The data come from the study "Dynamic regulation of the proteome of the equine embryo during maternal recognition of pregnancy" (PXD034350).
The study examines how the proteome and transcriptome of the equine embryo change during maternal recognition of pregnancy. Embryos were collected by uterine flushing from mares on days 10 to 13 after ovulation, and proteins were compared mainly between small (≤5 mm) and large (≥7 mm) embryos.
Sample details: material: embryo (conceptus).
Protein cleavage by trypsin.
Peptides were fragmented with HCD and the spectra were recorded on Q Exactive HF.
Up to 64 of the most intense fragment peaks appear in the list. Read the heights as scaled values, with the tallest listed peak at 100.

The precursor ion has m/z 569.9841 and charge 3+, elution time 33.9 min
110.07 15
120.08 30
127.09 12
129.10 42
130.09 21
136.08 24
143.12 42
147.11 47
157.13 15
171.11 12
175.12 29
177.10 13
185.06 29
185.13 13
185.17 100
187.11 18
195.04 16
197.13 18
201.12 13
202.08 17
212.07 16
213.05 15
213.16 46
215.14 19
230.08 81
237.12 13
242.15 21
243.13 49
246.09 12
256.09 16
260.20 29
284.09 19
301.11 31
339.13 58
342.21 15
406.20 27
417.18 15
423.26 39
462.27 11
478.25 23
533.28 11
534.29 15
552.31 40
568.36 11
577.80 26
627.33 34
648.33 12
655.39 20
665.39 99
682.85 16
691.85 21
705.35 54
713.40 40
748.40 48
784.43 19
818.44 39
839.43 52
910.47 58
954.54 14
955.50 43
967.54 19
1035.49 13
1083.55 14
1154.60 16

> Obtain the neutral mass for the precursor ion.
1706.930 Da, obtained as 3 × (m/z − 1.00728).

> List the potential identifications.
LVLEVAQHLGE(cam)STVR (prob. 90%)

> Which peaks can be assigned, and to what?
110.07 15 imm(H)
120.08 30 n/a
127.09 12 n/a
129.10 42 n/a
130.09 21 n/a
136.08 24 n/a
143.12 42 n/a
147.11 47 n/a
157.13 15 n/a
171.11 12 n/a
175.12 29 y1+
177.10 13 n/a
185.06 29 n/a
185.13 13 n/a
185.17 100 a2+
187.11 18 n/a
195.04 16 n/a
197.13 18 n/a
201.12 13 n/a
202.08 17 n/a
212.07 16 n/a
213.05 15 n/a
213.16 46 b2+
215.14 19 n/a
230.08 81 n/a
237.12 13 n/a
242.15 21 n/a
243.13 49 n/a
246.09 12 n/a
256.09 16 n/a
260.20 29 n/a
284.09 19 n/a
301.11 31 n/a
339.13 58 n/a
342.21 15 n/a
406.20 27 n/a
417.18 15 n/a
423.26 39 n/a
462.27 11 y4+
478.25 23 y8++
533.28 11 y9-H2O++
534.29 15 n/a
552.31 40 n/a
568.36 11 n/a
577.80 26 y10++
627.33 34 y11++
648.33 12 y5+
655.39 20 n/a
665.39 99 n/a
682.85 16 y12-H2O++
691.85 21 y12++
705.35 54 y6+
713.40 40 n/a
748.40 48 y13++
784.43 19 n/a
818.44 39 y7+
839.43 52 n/a
910.47 58 n/a
954.54 14 n/a
955.50 43 y8+
967.54 19 n/a
1035.49 13 n/a
1083.55 14 y9+
1154.60 16 y10+

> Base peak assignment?
The m/z 185.17 peak is a2+, meaning the first 2 residues (LV), charge 1+, minus CO.

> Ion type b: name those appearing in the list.
b2.